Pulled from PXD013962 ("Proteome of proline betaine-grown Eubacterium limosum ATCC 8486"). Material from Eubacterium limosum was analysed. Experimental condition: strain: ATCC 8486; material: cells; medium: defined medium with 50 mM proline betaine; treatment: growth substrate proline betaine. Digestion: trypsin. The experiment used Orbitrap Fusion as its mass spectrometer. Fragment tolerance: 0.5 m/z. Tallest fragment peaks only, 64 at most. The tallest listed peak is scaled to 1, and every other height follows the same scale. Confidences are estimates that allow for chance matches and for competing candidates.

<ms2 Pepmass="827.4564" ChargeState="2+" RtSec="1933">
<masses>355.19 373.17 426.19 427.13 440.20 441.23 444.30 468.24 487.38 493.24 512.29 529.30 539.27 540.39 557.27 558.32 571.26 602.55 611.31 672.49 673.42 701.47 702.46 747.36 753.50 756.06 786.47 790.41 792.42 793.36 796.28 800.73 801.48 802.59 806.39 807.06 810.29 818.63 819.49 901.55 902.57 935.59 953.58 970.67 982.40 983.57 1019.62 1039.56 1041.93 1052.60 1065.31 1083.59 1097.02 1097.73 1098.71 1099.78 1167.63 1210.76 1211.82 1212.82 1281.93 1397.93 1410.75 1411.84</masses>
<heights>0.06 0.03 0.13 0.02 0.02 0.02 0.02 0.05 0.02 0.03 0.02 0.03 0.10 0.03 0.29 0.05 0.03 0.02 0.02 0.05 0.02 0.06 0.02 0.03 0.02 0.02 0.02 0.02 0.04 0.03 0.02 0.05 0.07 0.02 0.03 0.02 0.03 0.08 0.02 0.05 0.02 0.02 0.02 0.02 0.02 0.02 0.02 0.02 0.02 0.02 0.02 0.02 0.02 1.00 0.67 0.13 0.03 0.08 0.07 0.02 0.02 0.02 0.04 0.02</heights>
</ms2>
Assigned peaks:
487.38: y5
701.47: y7 +VD
901.55: y9 +TV
1097.73: y11 +PV
1210.76: y12 +L
1281.93: y13 +A
373.17: b4
444.30: b5 +A
557.27: b6 +L
953.58: b10
1052.60: b11 +V
1167.63: b12 +D
355.19: b4-H2O
426.19: b5-H2O
539.27: b6-H2O
529.30: a6
818.63: parent-H2O 2+
427.13: b5-H2O isotope
540.39: b6-H2O isotope
558.32: b6 isotope
702.46: y7 isotope
902.57: y9 isotope
1098.71: y11 isotope
1211.82: y12 isotope
Candidate sequences:
#1 EGADALPVTVVDGAVLK (confident, 99%)
Modified residues: none | Elemental formula: C73H124N18O25 | Calculated monoisotopic mass: 1652.8985 Da | Mass error: -0.2 ppm | Explained intensity: 73% | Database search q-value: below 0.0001 | From protein: Arsenical resistance operon transcriptional repressor ArsD (arsD, A0AAC9W2C7) | Order taken from the database: E1-D4, P7-V8, T9-V10, G13-K17